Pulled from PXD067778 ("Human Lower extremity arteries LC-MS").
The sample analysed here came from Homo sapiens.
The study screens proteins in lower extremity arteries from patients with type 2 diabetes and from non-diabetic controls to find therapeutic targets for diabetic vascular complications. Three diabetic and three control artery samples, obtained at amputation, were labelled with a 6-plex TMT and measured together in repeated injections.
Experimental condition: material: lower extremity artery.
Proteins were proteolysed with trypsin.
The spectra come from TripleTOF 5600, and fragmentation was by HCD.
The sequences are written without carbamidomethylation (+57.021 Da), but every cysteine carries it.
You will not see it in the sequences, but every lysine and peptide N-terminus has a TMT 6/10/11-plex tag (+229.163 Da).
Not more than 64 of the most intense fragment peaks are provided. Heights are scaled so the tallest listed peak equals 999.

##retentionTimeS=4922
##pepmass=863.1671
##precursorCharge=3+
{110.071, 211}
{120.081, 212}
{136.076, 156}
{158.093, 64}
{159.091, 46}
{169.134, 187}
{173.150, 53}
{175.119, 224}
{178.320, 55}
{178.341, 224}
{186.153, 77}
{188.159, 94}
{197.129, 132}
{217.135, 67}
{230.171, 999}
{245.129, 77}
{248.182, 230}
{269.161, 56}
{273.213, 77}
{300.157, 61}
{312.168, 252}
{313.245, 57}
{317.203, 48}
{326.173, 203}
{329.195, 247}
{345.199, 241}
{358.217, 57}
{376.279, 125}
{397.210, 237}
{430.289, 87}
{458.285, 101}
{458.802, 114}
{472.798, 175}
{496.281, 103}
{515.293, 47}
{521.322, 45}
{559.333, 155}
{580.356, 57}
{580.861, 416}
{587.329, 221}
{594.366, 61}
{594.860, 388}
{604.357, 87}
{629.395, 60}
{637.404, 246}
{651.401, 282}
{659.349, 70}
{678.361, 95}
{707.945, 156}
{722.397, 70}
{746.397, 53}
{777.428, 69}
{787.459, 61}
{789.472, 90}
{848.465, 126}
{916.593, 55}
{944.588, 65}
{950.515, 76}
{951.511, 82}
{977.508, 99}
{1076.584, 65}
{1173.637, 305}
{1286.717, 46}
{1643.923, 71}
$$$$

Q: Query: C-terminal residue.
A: Arginine, i.e. R.

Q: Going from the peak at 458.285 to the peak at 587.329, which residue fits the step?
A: The residue mass of glutamate (E) is 129.043, which matches the gap of 129.044.

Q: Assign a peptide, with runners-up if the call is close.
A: DLEKPFLLPVEAVYSVPGR
Estimated probability: 0.99

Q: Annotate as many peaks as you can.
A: whole tag 230.171 | b(6) 2+ 594.860 | y(11) 1173.637 | b(7) 2+ 651.401 | y(3)-NH3 312.168 | y(3) 329.195 | b(1) 345.199 | internal PVEA 397.210 | y(1) 175.119 | b(3) 587.329 | imm. F 120.081 | internal PVE 326.173 | internal PV-CO 169.134 | b(4) 2+ 472.798 | b(8) 2+ 707.945 | imm. Y 136.076 | a(3) 559.333 | internal PV 197.129 | y(8) 848.465 | internal PVEAV 496.281 | b(2) 458.285 | y(9) 977.508 | y(6) 678.361 | a(2) 430.289 | internal PF 245.129 | y(15) 1643.923 | y(7) 777.428 | internal PF-CO 217.135 | y(10) 1076.584 | b(4) 944.588 | y(1)-NH3 158.093 | internal VEA 300.157 | a(4) 916.593 | a(1) 317.203 | y(5) 515.293 | y(12) 1286.717 | b(5) 2+ 521.322

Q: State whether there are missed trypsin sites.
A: Zero.